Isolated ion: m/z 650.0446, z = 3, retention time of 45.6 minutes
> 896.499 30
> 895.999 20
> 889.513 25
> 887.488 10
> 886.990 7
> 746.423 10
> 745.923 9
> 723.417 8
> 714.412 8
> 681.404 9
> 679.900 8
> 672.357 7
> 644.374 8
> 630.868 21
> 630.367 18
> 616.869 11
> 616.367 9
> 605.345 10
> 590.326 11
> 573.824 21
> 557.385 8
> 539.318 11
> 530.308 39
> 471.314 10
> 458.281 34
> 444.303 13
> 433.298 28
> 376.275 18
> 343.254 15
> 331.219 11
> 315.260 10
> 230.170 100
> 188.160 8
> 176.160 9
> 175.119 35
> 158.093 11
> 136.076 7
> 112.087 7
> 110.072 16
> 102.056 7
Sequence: [+229.1629]-LDEK[+229.1629]DSLVSQLSR
Probability: 99%
PTMs: a TMT 6/10/11-plex tag on the N-terminus and a TMT 6/10/11-plex tag on K4 | Formula: C78[13C]8H148N20[15N]2O28 | Calculated mass: 1947.1043 Da | Matched intensity: 62% | Backbone bonds with an ion: 9 of 12 | Organism: Mus musculus | Neutral mass: 1947.112 Da | Residues the ladder does not order: K4-D5, Q10-S12
Peak assignments: 102.056 [immonium E], 112.087 [immonium R-NH3], 158.093 [y1-NH3+], 175.119 [y1+], 230.170 [whole tag], 315.260 [a1+], 343.254 [b1+], 458.281 [b2+], 530.308 [b5++], 573.824 [b6++], 590.326 [y5+], 630.367 [b7++], 630.868 [b7++ isotope], 679.900 [b8++], 681.404 [y10++], 714.412 [b9-H2O++], 723.417 [b9++], 745.923 [y11++], 746.423 [y11++ isotope], 889.513 [y8+]

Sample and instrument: The sample was prepared from Mus musculus. Sample conditions: strain: C57BL/6 background; material: tibialis anterior muscle; health: mixed: healthy and Duchenne muscular dystrophy models; time: 80 weeks of age; multiplexed genotypes: wild type, mdx, mdx52 (3 mice each); fraction: IEF fraction 49. The peptides come from proteins digested with trypsin. The fragmentation method was HCD, and the measurements were made on Q Exactive.